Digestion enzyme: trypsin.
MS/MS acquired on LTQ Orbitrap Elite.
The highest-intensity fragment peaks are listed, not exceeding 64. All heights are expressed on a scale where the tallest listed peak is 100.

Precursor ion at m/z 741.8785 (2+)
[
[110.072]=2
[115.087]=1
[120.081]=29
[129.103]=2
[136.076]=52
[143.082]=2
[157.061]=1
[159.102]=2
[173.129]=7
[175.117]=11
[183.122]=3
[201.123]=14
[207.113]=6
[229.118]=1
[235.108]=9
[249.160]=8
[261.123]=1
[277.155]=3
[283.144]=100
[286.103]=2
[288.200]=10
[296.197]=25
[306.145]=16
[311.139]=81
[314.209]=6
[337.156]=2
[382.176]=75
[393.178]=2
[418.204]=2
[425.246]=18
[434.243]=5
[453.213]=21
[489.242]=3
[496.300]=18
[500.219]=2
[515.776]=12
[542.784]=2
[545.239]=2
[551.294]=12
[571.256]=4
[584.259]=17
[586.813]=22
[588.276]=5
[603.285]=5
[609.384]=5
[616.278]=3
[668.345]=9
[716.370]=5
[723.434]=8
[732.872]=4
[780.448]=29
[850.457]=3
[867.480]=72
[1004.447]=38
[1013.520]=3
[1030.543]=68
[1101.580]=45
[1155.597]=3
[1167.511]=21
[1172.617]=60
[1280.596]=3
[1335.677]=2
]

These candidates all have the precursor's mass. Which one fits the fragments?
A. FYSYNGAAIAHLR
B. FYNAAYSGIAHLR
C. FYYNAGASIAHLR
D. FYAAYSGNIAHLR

D - FYAAYSGNIAHLR. Matches among the b and y ions: 9 for A, 9 for B, 9 for C and 19 for D.

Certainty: 99%
Ion assignments: 283.144 = a2+, 311.139 = b2+, 382.176 = b3+, 867.480 = y8+, 1030.543 = y9+, 1172.617 = y11+, 136.076 = imm Y, 1101.580 = y10+, 780.448 = y7+, 120.081 = imm F, 586.813 = y11++, 453.213 = b4+, 496.300 = y4+, 306.145 = YAA internal, 515.776 = y9++, 551.294 = y10++, 175.117 = y1+, 288.200 = y2+, 235.108 = YA internal, 668.345 = y12++, 207.113 = YA-CO internal, 609.384 = y5+, 434.243 = y8++, 732.872 = p-H2O++, 1013.520 = y9-NH3+, 1155.597 = y11-NH3+, 850.457 = y8-NH3+, 616.278 = b5+, 1335.677 = y12+, 393.178 = AAYS internal, 110.072 = imm H, 143.082 = AA internal, 542.784 = y10-NH3++, 115.087 = AA-CO internal